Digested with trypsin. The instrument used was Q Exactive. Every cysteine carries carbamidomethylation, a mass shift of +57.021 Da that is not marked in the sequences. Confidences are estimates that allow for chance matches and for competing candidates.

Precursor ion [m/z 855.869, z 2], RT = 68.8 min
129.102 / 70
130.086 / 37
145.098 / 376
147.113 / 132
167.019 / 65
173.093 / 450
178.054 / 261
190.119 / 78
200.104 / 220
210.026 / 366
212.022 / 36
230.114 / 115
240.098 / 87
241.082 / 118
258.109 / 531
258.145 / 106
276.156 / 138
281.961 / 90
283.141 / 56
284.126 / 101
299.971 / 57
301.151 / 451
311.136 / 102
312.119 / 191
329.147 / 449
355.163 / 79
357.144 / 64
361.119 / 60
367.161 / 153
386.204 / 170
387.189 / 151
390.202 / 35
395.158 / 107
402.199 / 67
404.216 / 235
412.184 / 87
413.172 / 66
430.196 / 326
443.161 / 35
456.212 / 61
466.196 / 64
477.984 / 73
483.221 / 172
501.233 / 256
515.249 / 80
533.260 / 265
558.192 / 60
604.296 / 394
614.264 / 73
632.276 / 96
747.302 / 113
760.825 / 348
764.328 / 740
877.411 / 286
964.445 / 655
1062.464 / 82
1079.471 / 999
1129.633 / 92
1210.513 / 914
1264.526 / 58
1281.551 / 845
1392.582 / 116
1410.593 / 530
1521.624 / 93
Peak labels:
129.102,y1-H2O
130.086,y1-NH3
145.098,a2
147.113,y1
173.093,b2
200.104,internal-AQ
230.114,internal-QE-CO
240.098,internal-QE-H2O
258.109,internal-QE
258.145,y2-H2O
276.156,y2
283.141,b3-H2O
284.126,b3-NH3
301.151,b3
311.136,internal-AQE-H2O
329.147,internal-AQE
361.119,internal-CAE
386.204,y3-H2O
387.189,y3-NH3
402.199,a4
404.216,y3
412.184,b4-H2O
413.172,b4-NH3
430.196,b4
483.221,b5-H2O
501.233,b5
515.249,y4-H2O
533.260,y4
604.296,y5
614.264,b6-H2O
632.276,b6
747.302,b7
760.825,y13-H2O++
764.328,y6
877.411,y7
964.445,y8
1079.471,y9
1210.513,y10
1264.526,y11-NH3
1281.551,y11
1392.582,y12-H2O
1410.593,y12
1521.624,y13-NH3
ID: TAQEAMDSLCAEQEK [0.99]
Mods: only the fixed ones
Molecular formula: C67H111N19O29S2
Intensity explained: 84%
Bond coverage: 13 of 14
Precursor neutral mass: 1709.723 Da
Stretches of unproven order: T1-A2